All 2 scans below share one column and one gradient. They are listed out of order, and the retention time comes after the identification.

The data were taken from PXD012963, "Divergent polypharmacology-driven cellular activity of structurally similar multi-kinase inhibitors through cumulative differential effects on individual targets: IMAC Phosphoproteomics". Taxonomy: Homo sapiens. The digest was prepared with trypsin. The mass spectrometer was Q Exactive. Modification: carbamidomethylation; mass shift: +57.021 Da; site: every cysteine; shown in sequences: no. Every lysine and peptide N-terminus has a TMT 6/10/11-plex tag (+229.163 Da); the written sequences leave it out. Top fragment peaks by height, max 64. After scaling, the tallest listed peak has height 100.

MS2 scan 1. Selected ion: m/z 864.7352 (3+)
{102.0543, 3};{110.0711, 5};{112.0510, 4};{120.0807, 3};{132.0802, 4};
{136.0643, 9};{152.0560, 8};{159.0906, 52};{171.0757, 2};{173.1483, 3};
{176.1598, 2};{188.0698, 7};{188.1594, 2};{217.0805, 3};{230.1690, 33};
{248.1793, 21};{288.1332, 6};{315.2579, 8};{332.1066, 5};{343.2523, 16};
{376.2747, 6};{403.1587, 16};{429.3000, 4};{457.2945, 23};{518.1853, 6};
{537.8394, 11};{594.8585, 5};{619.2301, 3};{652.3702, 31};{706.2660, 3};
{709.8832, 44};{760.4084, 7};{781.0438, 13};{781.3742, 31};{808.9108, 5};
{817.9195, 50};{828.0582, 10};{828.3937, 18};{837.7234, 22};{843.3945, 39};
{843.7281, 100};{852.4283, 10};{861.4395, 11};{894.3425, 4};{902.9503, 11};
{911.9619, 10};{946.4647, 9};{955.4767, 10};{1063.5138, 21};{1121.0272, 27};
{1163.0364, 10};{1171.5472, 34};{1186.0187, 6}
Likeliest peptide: LNPYKNDDTDSTSTDDM(+15.99)W (99%)
Fragment matches:
| m/z | ion |
|---|---|
| 843.73 | p-64^3+i |
| 159.09 | Imm-W |
| 817.92 | b10^2 |
| 709.88 | b8^2 |
| 843.39 | p-64^3 |
| 230.17 | intact tag |
| 652.37 | b7^2 |
| 1121.03 | b16^2 |
| 457.29 | b2 |
| 1063.51 | b15^2 |
| 343.25 | b1 |
| 403.16 | y3-64 |
| 537.84 | b5^2 |
| 861.44 | b11^2 |
| 902.95 | b12-18^2 |
| 911.96 | b12^2 |
| 852.43 | b11-18^2 |
| 955.48 | b13^2 |
| 946.46 | b13-18^2 |
| 315.26 | a1 |
| 760.41 | b9^2 |
| 288.13 | y2-64 |
| 518.19 | y4-64 |
| 808.91 | b10-18^2 |
| 594.86 | b6^2 |
| 332.11 | int DDT |
| 429.30 | a2 |
| 894.34 | y8-64 |
| 217.08 | int DT |
| 706.27 | y6-64 |
| 619.23 | y5-64 |
Recorded at 33.7 min

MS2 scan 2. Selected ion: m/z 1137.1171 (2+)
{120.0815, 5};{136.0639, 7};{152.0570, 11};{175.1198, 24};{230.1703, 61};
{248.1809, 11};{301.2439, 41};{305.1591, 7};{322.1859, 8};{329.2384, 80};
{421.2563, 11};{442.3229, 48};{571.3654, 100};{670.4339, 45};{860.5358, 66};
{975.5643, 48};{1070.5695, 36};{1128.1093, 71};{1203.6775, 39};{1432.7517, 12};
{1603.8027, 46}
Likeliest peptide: VIEVGNNDIDDVNIIVFR (99%)
Fragment matches:
| m/z | ion |
|---|---|
| 571.37 | b3 |
| 329.24 | b1 |
| 1128.11 | p-18^2 |
| 860.54 | y7 |
| 230.17 | intact tag |
| 442.32 | b2 |
| 975.56 | y8 |
| 1603.80 | y14 |
| 670.43 | b4 |
| 301.24 | a1 |
| 1203.68 | y10 |
| 1070.57 | b8 |
| 175.12 | y1 |
| 1432.75 | y12 |
| 421.26 | y3 |
| 322.19 | y2 |
| 305.16 | y2-17 |
| 120.08 | Imm-F |
Recorded at 63.4 min